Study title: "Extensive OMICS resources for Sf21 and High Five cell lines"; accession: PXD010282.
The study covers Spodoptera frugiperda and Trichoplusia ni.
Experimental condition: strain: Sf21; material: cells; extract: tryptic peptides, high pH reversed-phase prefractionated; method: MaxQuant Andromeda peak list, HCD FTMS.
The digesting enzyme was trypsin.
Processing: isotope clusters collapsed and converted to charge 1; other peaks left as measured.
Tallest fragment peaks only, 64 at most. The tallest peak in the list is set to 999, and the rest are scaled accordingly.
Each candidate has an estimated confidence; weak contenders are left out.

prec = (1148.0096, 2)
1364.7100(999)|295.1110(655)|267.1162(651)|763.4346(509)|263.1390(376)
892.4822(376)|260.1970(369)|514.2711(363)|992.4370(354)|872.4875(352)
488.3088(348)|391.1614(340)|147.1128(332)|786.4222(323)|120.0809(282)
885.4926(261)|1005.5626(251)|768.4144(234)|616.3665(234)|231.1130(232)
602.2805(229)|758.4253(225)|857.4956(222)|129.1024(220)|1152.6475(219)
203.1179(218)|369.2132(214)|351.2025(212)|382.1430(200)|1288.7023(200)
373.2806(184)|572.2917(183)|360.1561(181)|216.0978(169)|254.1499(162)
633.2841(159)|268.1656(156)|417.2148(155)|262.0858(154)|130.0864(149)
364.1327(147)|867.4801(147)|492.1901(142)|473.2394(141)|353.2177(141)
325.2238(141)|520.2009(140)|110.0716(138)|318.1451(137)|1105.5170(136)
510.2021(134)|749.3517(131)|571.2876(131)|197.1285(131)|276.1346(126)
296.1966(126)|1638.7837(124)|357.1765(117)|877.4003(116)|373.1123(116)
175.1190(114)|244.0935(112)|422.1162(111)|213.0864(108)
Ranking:
1. M(ox)FSQM(ox)NC(cam)PDFLEFQDILK (99%)
Modifications: oxidation on M1, oxidation on M5 and carbamidomethylation on C7; Formula: C101H151N23O32S3; Theoretical neutral mass: 2294.0058 Da; Precursor mass error: -0.5 ppm; Intensity explained: 62%; Cleavages seen: 13 of 17; Protein match: Protein MIX23 (LOC118268266, A0A2H1WUR8); Location: 1-18; Protein's organism: Spodoptera frugiperda
Assigned peaks:
1364.7100(999) "y11"|295.1110(655) "b2"|267.1162(651) "a2"|763.4346(509) "y6"|263.1390(376) "unassigned"
892.4822(376) "y7"|260.1970(369) "y2"|514.2711(363) "unassigned"|992.4370(354) "y16-NH3²⁺"|872.4875(352) "unassigned"
488.3088(348) "y4"|391.1614(340) "int FQD"|147.1128(332) "y1"|786.4222(323) "unassigned"|120.0809(282) "immonium F"
885.4926(261) "unassigned"|1005.5626(251) "y8"|768.4144(234) "unassigned"|616.3665(234) "y5"|231.1130(232) "b2-CH4SO"
602.2805(229) "int PDFLE"|758.4253(225) "unassigned"|857.4956(222) "unassigned"|129.1024(220) "y1-H2O"|1152.6475(219) "unassigned"
203.1179(218) "unassigned"|369.2132(214) "unassigned"|351.2025(212) "unassigned"|382.1430(200) "b3"|1288.7023(200) "unassigned"
373.2806(184) "y3"|572.2917(183) "unassigned"|360.1561(181) "int PDF"|216.0978(169) "int SQ"|254.1499(162) "unassigned"
633.2841(159) "unassigned"|268.1656(156) "unassigned"|417.2148(155) "unassigned"|262.0858(154) "int M(ox)N"|130.0864(149) "y1-NH3"
364.1327(147) "b3-H2O"|867.4801(147) "unassigned"|492.1901(142) "b4-H2O"|473.2394(141) "int PDFL"|353.2177(141) "unassigned"
325.2238(141) "unassigned"|520.2009(140) "int EFQD"|110.0716(138) "unassigned"|318.1451(137) "b3-CH4SO"|1105.5170(136) "unassigned"
510.2021(134) "b4"|749.3517(131) "int PDFLEF"|571.2876(131) "unassigned"|197.1285(131) "unassigned"|276.1346(126) "int FQ"
296.1966(126) "unassigned"|1638.7837(124) "y13"|357.1765(117) "int QDI"|877.4003(116) "unassigned"|373.1123(116) "unassigned"
175.1190(114) "unassigned"|244.0935(112) "int QD"|422.1162(111) "int M(ox)NC(cam)"|213.0864(108) "int PD"